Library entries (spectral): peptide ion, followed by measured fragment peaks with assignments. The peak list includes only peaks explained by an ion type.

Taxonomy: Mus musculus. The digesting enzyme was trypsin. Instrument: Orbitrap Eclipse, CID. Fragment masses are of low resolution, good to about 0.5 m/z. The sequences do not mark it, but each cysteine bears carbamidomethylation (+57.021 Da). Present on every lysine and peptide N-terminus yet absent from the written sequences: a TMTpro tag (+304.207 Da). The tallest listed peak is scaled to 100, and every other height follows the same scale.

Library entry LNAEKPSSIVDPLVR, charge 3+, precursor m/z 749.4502
390.39 3 a1
418.42 3 b1
484.38 91 y4
485.56 14 y4 iso1
582.79 20 b5(2+)
603.27 5 b3
732.36 6 b4
824.46 5 b10(2+)
882.05 100 b11(2+)
1082.51 8 y10
Estimated confidence: high

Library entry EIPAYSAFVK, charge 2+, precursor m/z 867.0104
406.20 6 a1
434.30 38 b1
451.34 24 y1
519.47 4 a2
547.42 43 b2
548.50 4 b2 iso1
550.39 9 y2
593.89 2 y8(2+)
687.49 2 a4
697.50 9 y3
715.35 18 b4
768.48 9 y4
769.34 2 y4 iso1
855.63 15 y5
856.62 3 y5 iso1
858.03 4 p-H2O(2+)
878.48 7 b5
965.56 7 b6
1018.69 16 y6
1036.53 7 b7
1089.66 2 y7
1183.67 16 b8
1184.63 4 b8 iso1
1186.64 100 y8
1187.72 18 y8 iso1
1282.66 27 b9
1283.83 4 b9 iso1
1299.78 17 y9
1300.63 3 y9 iso1
Estimated confidence: high

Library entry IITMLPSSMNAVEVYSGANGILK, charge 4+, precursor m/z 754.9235
438.99 20 b5(2+)
451.40 45 y1
452.53 7 y1 iso1
564.71 100 y2
632.57 7 b3
727.89 5 y11(2+)
732.68 41 b11(2+)
763.56 18 b4
764.60 5 b4 iso1
782.06 17 b12(2+)
813.03 15 y13(2+)
870.38 9 y14(2+)
876.57 45 b5
877.62 31 b5 iso1
896.31 27 b14(2+)
1021.25 6 b16(2+)
Estimated confidence: high

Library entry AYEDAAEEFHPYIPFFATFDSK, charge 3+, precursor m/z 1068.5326
734.33 19 b10(2+)
783.46 20 b4
864.82 89 b12(2+)
869.13 9 y12(2+)
901.41 14 y5
920.92 65 b13(2+)
972.57 12 y6
1054.57 14 b7
1055.57 10 b7 iso1
1183.56 38 b8
1330.64 20 b9
1346.67 7 y9-NH3
1363.78 100 y9
1364.60 46 y9 iso1
1467.72 18 b10
1737.06 35 y12
Estimated confidence: high